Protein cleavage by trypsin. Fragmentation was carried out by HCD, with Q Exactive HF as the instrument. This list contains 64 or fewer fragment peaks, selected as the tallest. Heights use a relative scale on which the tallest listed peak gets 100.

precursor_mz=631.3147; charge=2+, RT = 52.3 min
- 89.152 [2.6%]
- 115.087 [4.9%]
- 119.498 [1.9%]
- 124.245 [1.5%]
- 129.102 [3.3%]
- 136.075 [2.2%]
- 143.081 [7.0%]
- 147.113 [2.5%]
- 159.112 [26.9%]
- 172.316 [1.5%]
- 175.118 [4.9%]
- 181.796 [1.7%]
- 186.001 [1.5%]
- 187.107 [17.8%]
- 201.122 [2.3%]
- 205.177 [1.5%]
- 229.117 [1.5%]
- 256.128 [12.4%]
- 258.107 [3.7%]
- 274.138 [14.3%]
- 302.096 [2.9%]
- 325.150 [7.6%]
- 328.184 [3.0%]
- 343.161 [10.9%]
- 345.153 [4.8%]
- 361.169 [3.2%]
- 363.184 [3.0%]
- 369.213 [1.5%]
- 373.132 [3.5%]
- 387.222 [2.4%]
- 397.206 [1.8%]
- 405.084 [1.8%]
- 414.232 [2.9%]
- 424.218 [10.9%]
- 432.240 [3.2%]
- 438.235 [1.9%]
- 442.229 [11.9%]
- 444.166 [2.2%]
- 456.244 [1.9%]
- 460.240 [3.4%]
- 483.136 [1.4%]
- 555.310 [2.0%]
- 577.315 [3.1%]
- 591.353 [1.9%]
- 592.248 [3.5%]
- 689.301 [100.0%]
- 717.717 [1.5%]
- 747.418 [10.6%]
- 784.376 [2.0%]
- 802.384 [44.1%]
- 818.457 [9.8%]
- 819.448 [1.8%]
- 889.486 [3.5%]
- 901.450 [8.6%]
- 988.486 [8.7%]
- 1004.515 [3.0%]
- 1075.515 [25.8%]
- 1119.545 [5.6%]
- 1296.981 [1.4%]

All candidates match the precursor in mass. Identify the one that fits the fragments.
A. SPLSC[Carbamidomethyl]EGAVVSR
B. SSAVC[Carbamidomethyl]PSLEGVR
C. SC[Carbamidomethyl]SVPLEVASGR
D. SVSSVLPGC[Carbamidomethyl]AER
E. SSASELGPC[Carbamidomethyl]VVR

SVSSVLPGC[Carbamidomethyl]AER, labeled D. Number of matched b and y ions: 1 for A, 3 for B, 1 for C, 12 for D and 1 for E.

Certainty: 99%
Annotation:
159.112 → a_2
175.118 → y_1
187.107 → b_2
256.128 → b_3-H2O
274.138 → b_3
343.161 → b_4-H2O
345.153 → y_6²⁺
361.169 → b_4
387.222 → internal SSVL
432.240 → a_5
442.229 → b_5-H2O
460.240 → b_5
555.310 → b_6-H2O
592.248 → y_5
689.301 → y_6
784.376 → y_7-H2O
802.384 → y_7
901.450 → y_8
988.486 → y_9
1075.515 → y_10